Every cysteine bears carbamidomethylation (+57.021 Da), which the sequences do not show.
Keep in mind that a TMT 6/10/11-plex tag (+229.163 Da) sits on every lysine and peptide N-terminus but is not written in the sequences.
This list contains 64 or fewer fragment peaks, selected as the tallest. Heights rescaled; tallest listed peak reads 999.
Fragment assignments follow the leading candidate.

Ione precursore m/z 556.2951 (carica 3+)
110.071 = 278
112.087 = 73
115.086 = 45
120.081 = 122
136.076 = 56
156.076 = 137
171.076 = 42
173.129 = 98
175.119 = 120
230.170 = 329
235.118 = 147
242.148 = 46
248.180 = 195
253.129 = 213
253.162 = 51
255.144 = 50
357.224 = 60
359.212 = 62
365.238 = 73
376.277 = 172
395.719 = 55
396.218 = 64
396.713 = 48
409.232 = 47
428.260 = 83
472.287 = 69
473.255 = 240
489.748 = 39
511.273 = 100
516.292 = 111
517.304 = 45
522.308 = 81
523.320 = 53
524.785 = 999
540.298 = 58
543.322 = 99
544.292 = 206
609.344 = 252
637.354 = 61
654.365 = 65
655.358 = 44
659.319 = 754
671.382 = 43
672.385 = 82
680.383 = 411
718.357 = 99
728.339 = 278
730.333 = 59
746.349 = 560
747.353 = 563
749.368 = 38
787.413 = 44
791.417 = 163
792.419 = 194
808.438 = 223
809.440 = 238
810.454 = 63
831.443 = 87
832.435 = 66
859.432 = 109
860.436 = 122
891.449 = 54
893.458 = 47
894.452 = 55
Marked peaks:
110.07 imm(H)
112.09 imm(R-NH3)
156.08 y1+
230.17 whole tag
235.12 y2-H2O+
242.15 internal LQ
253.13 y2+
357.22 internal SLR
359.21 b1+
395.72 y7-H2O++
409.23 y3+
428.26 internal ASLR
473.26 b2+
516.29 a3+
522.31 y4+
544.29 b3+
609.34 y5+
659.32 b4+
680.38 y6+
718.36 a5+
728.34 b5-H2O+
746.35 b5+
791.42 y7-NH3+
808.44 y7+
831.44 a6+
859.43 b6+
ID: ENADSLQASLRPH (prob. 0.99)
Mods: only the fixed ones
Monoisotopic mass: 1665.8637 Da
Precursor mass error: -0.2 ppm
Intensity explained: 54%
Bond coverage: 12 of 12
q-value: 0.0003
Source protein: Apolipoprotein A-IV (APOA4, P06727)
Protein's organism: Homo sapiens
Measured neutral mass: 1665.863 Da

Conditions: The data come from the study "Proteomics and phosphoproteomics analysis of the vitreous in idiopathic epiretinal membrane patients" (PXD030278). Sample origin: Homo sapiens. Recorded for this sample: material: vitreous humor. The digestion used trypsin. Which instrument and fragmentation? Orbitrap Exploris 480 and HCD.